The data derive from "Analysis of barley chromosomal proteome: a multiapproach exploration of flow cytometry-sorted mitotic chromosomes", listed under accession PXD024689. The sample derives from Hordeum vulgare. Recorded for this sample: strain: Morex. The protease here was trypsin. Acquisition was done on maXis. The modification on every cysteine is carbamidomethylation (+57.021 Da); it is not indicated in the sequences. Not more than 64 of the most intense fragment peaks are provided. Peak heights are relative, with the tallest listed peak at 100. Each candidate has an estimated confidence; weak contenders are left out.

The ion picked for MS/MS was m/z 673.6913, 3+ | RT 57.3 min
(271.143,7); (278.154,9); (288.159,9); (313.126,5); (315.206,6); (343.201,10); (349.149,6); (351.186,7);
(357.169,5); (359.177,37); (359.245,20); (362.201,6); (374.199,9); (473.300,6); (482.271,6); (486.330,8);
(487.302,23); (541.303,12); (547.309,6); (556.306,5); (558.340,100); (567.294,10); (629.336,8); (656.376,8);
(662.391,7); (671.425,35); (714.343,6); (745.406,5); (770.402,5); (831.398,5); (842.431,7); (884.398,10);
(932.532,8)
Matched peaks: 359.245 = y3+, 487.302 = y4+, 558.340 = y5+, 671.425 = y6+, 932.532 = y8+, 359.177 = b3+, 884.398 = b8-NH3+, 271.143 = internal AQA
Putative IDs:
1. MNIDDGRVVSNFIAQAIR: 0.90
Elemental formula: C86H143N27O27S
Calculated monoisotopic mass: 2018.0367 Da
Precursor error: +7.6 ppm
Explained intensity: 57%
Cleavages seen: 6 of 17
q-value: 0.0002
Source protein: UDP-glucuronate decarboxylase (LOC123449003, F2D5Z0)
Residues: 211-228
Protein's organism: Hordeum vulgare
Stretches of unproven order: M1-I3, D4-S10, N11-F12, A16-R18